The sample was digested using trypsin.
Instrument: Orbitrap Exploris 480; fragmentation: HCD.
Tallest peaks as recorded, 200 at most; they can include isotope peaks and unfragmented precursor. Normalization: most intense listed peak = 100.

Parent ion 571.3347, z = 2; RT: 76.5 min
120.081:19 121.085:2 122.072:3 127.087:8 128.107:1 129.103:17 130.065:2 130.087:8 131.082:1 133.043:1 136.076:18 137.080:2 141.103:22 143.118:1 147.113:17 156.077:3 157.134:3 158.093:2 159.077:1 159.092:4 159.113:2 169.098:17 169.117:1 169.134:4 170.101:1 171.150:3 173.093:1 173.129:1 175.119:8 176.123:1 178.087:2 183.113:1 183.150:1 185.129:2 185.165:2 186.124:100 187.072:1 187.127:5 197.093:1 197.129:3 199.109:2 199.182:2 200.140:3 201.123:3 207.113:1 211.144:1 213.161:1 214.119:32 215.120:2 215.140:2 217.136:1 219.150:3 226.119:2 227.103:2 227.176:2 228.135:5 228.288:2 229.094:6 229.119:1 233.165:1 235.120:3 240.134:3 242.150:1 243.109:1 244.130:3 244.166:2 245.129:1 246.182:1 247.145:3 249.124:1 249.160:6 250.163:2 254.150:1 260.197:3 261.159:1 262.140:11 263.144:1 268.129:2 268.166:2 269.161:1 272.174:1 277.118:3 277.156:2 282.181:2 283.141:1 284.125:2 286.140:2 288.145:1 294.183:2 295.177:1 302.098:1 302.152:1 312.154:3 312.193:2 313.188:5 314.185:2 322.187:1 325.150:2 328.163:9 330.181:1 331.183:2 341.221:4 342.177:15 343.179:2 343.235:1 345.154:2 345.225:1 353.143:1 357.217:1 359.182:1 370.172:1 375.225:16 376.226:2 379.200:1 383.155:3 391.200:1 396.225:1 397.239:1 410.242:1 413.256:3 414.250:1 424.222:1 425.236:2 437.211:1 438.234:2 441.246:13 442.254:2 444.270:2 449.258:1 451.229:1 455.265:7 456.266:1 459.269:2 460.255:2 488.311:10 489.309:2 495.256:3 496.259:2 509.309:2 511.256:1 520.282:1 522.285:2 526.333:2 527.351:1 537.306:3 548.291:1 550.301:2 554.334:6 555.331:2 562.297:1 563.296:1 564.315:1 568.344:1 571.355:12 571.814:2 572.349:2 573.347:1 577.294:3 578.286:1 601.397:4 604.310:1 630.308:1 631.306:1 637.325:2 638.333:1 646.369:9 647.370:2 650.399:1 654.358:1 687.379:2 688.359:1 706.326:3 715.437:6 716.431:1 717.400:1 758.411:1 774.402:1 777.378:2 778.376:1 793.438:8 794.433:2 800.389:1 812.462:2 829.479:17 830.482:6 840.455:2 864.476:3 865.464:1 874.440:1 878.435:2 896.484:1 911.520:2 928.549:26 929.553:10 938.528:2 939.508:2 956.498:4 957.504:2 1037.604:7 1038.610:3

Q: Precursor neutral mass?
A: First m/z − 1.00728, then × 2: 1140.655 Da.

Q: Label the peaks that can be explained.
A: y1 +K at 147.11, y2 +D at 262.14, y3 +I at 375.23, y4 +I at 488.31, y5 +L at 601.40, y6 +N at 715.44, y7 +N at 829.48, y8 +V at 928.55, b2 +NV at 214.12, b3 +V at 313.19, b6 +NNL at 654.36, y1-H2O at 129.10, y1-NH3 at 130.09, y2-H2O at 244.13, y3-H2O at 357.22, y7-NH3 at 812.46, y8-NH3 at 911.52, b2-NH3 at 197.09, b3-H2O at 295.18, a2 at 186.12, int(LI-CO) at 199.18, int(NL-CO) at 200.14, int(ID-CO) at 201.12, int(LI) at 227.18, int(NL) at 228.14, int(NN) at 229.09, int(ID) at 229.12, int(VNN) at 328.16, int(NLI) at 341.22, int(NNL) at 342.18, int(VNNL) at 441.25, int(NNLI) at 455.27, a2 isotope at 187.13, b2 isotope at 215.12, y2 isotope at 263.14, int(NNL) isotope at 343.18, y3 isotope at 376.23, int(VNNL) isotope at 442.25, int(NNLI) isotope at 456.27, y7 isotope at 830.48, y8 isotope at 929.55

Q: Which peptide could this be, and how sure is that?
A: NVVNNLIIDK
Assignment confidence: 0.99